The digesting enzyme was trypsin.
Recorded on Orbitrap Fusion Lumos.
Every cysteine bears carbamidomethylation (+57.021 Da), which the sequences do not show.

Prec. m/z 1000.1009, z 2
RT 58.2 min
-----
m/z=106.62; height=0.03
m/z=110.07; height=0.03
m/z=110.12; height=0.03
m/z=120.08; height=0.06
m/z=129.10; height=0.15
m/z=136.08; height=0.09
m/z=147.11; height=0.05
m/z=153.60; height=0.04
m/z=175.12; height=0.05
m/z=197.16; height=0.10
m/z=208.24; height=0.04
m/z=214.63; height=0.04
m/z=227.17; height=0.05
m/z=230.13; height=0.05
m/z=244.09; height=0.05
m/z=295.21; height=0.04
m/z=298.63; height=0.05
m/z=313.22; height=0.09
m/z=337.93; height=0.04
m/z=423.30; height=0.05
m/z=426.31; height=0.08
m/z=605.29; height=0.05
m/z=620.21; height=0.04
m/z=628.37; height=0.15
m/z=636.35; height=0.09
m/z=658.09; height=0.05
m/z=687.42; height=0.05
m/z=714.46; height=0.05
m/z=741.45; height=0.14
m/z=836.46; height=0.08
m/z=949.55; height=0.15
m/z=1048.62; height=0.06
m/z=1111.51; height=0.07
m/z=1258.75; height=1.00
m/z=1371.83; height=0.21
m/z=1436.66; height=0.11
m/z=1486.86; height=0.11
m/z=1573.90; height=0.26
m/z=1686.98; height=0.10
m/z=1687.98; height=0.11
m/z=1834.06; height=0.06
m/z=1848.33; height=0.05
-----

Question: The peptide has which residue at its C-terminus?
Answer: Arginine, i.e. R.

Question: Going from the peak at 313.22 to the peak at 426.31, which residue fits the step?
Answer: Taking the difference yields 113.09, in agreement with leucine or isoleucine (L/I), residue mass 113.08.

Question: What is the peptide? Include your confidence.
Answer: KALLSDLPIVLSIIQYGR
ID confidence: confident, 99%

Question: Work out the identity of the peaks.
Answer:
175.12  y1
636.35  y5
836.46  y7
949.55  y8
1048.62  y9
1258.75  y11
1371.83  y12
1486.86  y13
1573.90  y14
1686.98  y15
313.22  b3
426.31  b4
628.37  b6
741.45  b7
295.21  b3-H2O
227.17  internal-LL
136.08  Imm-Y
1687.98  y15 isotope

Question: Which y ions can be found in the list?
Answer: y1, y5, y7, y8, y9, y11, y12, y13, y14 and y15.

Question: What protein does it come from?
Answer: GNAT family acetyltransferase (CTM58_02595, A0A2M8TT14), residues 13 to 30; number of other genes with the same peptide: 10.

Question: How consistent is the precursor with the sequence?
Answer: m/z (calc) = 1000.1012; error = -0.3 ppm.

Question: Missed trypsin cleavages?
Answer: The peptide has 1, after K1.